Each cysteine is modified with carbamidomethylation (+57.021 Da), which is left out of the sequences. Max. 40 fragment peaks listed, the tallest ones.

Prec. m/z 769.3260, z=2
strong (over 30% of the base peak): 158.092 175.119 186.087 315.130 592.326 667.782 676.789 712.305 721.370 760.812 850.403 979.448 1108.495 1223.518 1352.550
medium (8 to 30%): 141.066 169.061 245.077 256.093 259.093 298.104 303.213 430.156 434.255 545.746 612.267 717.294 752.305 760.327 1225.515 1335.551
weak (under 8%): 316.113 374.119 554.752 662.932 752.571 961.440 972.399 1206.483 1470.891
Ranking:
  NAEDEEEEGTMKR | 0.99
Precursor error: +0.8 ppm | Bond coverage: 11 of 12 | Protein's organism: Homo sapiens | Order not fixed by the main ion series: G9-T10
Annotated peaks: 158.09 = a2; 169.06 = b2-NH3; 175.12 = y1; 186.09 = b2; 245.08 = int ED; 259.09 = int EE; 298.10 = b3-NH3; 303.21 = y2; 315.13 = b3; 316.11 = int AED; 374.12 = int EDE; 430.16 = b4; 434.26 = y3; 545.75 = y9-H2O^2; 554.75 = y9^2; 592.33 = y5; 612.27 = y10^2; 667.78 = y11-H2O^2; 676.79 = y11^2; 712.31 = y12^2; 721.37 = y6; 760.33 = precursor-H2O^2; 760.81 = precursor-NH3^2; 850.40 = y7; 961.44 = y8-H2O; 979.45 = y8; 1108.50 = y9; 1206.48 = y10-NH3; 1223.52 = y10; 1335.55 = y11-NH3; 1352.55 = y11

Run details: Taxon: Homo sapiens. The sample: material: peripheral blood mononuclear cell nuclear extract; treatment: none (nuclear proteome); extract: nuclear extract, FASP digest; method: label-free, SAX fractionation; fraction: SAX pH 4. Fragmentation type: HCD.